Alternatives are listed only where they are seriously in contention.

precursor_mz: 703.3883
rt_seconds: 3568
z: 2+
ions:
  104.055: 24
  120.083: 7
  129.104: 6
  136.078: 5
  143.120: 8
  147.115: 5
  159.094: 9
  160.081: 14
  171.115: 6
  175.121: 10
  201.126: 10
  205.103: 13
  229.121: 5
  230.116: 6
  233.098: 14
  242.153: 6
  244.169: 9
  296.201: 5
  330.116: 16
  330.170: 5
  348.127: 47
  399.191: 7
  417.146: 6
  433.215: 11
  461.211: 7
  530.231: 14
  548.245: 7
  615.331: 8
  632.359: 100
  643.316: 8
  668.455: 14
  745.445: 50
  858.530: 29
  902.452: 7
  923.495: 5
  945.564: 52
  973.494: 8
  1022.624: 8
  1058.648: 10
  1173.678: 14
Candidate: MTDLSIIPFGGVR [very high, 99%]
Formula: C63H104N16O18S | Monoisotopic mass: 1404.7435 Da | Precursor mass error: +13.2 ppm | Share of listed intensity explained: 77% | Order taken from the database: M1-T2, P8-V12
Peaks accounted for: [(104.055, "imm(M)"), (120.083, "imm(F)"), (175.121, "y1"), (201.126, "int(LS)"), (205.103, "a2"), (229.121, "int(DL)"), (233.098, "b2"), (330.116, "b3-H2O"), (330.170, "int(TDL)"), (348.127, "b3"), (433.215, "a4"), (461.211, "b4"), (530.231, "b5-H2O"), (548.245, "b5"), (615.331, "y6-NH3"), (632.359, "y6"), (643.316, "b6-H2O"), (745.445, "y7"), (858.530, "y8"), (945.564, "y9"), (1058.648, "y10"), (1173.678, "y11")]

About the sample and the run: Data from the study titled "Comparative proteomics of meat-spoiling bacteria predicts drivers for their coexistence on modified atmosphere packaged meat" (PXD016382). The sample: material: bacterial cells; medium: meat simulation medium; time: exponential growth phase. Digestion of the proteins employed trypsin. Instrument: Q Exactive HF-X (fragmentation by HCD).